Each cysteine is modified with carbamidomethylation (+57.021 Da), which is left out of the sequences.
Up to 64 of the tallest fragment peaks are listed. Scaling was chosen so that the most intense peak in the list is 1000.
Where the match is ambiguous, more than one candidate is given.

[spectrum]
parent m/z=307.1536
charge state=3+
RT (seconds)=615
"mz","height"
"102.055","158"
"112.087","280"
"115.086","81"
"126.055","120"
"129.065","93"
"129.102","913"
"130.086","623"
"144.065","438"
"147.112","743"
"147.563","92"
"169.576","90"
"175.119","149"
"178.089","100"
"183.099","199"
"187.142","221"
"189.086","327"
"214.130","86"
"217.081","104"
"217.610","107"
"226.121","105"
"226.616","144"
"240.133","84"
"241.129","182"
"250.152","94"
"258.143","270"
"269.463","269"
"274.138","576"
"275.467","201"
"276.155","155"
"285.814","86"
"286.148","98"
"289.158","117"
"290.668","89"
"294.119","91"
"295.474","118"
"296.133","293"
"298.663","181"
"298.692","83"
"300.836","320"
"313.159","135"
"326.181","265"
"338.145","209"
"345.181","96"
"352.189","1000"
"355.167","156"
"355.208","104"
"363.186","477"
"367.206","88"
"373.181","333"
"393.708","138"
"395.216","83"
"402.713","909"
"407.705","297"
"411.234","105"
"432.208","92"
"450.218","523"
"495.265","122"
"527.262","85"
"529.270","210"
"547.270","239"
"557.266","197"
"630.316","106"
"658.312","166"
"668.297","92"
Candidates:
* DTRPSSEK (0.99)
Modified residues: none; Theoretical neutral mass: 918.4407 Da; Mass error: -1.8 ppm
Annotation: 102.055 -> imm. E | 112.087 -> imm. R-NH3 | 129.102 -> y1-H2O+ | 130.086 -> y1-NH3+ | 147.112 -> y1+ | 178.089 -> b3-H2O++ | 189.086 -> a2+ | 217.081 -> b2+ | 226.616 -> b4-H2O++ | 258.143 -> y2-H2O+ | 274.138 -> y5++ | 276.155 -> y2+ | 352.189 -> y6++ | 355.167 -> b3-H2O+ | 355.208 -> internal TRP | 363.186 -> y3+ | 373.181 -> b3+ | 393.708 -> y7-H2O++ | 402.713 -> y7++ | 432.208 -> y4-H2O+ | 450.218 -> y4+ | 529.270 -> a5+ | 547.270 -> y5+ | 557.266 -> b5+

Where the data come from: Taxonomy: Homo sapiens. Experimental condition: material: cell line; strain: 59M. The protease here was trypsin. Ion dissociation was performed by HCD.